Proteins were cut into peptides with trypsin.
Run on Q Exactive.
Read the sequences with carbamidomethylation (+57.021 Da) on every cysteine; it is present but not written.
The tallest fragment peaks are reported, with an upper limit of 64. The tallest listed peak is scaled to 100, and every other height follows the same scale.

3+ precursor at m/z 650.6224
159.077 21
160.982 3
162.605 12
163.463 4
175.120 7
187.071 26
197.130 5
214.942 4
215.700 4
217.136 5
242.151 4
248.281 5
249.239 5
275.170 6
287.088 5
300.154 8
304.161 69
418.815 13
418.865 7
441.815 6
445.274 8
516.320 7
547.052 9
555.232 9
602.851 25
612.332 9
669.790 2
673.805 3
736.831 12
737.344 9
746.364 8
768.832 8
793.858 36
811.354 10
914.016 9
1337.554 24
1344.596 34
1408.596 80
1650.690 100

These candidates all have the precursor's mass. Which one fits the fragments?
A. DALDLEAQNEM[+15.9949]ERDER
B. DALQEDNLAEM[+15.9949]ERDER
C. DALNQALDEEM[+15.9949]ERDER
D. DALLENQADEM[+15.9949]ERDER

C, i.e. DALNQALDEEM[+15.9949]ERDER.

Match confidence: secure
Peak labels: 175.120 (y1), 304.161 (y2), 555.232 (y8^2), 1337.554 (y10), 1408.596 (y11), 768.832 (y12^2), 1650.690 (y13), 187.071 (b2), 300.154 (b3), 1344.596 (y11-CH4SO), 736.831 (y12-CH4SO^2), 159.077 (a2)